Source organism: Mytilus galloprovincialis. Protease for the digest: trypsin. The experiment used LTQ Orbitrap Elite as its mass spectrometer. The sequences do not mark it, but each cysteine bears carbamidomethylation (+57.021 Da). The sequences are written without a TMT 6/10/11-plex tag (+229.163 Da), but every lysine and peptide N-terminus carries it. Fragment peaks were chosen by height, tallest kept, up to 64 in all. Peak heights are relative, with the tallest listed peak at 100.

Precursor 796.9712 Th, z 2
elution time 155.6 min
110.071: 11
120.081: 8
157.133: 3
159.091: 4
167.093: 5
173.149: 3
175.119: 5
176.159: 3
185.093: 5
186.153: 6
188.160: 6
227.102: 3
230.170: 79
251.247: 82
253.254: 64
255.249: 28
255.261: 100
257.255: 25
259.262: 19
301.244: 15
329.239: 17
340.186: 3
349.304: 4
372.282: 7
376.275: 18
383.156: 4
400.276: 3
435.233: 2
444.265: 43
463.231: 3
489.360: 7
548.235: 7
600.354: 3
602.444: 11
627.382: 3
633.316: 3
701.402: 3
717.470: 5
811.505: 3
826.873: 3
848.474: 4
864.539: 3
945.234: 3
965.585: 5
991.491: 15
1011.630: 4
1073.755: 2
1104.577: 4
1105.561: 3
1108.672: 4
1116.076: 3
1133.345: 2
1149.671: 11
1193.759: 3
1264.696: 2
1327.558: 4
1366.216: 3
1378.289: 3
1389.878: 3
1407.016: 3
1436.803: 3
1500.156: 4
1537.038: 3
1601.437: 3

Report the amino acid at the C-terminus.
K (lysine).

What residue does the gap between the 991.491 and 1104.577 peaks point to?
The gap amounts to 113.086; the matching residue is leucine or isoleucine (L/I) at residue mass 113.084.

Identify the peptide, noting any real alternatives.
VDPSTFDLLK
Confidence: 0.99

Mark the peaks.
{"y1 +K": 376.275, "y2 +L": 489.360, "y3 +L": 602.444, "y4 +D": 717.470, "y5 +F": 864.539, "y6 +T": 965.585, "y8 +PS": 1149.671, "y9 +D": 1264.696, "b1 +V": 329.239, "b2 +D": 444.265, "b7": 991.491, "b8 +L": 1104.577, "a1": 301.244, "internal PSTFD": 548.235, "immonium F": 120.081, "cleaved tag": 230.170}

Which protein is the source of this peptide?
Ribosomal protein S6 kinase (MGAL_10B027742, A0A8B6C8G8), residues 54 to 63.

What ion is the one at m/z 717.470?
The annotation at m/z 717.470 is y4, which stands for the last 4 residues (DLLK), charge 1+.

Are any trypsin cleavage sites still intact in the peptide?
None present.

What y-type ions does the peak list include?
y1, y2, y3, y4, y5, y6, y8 and y9.